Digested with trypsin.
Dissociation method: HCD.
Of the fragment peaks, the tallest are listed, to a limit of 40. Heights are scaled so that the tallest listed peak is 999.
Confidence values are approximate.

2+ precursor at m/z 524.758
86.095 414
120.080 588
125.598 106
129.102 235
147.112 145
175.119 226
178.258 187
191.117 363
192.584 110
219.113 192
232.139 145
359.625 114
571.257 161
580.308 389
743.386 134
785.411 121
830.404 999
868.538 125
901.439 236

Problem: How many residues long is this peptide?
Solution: Peptide length = 8 residues.

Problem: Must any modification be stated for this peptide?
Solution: Nope.

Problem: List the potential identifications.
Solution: FASYYLER (almost certain)

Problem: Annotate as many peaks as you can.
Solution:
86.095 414 imm(L/I)
120.080 588 imm(F)
125.598 106 unassigned
129.102 235 unassigned
147.112 145 unassigned
175.119 226 y1
178.258 187 unassigned
191.117 363 a2
192.584 110 unassigned
219.113 192 b2
232.139 145 unassigned
359.625 114 unassigned
571.257 161 unassigned
580.308 389 y4
743.386 134 unassigned
785.411 121 unassigned
830.404 999 y6
868.538 125 unassigned
901.439 236 y7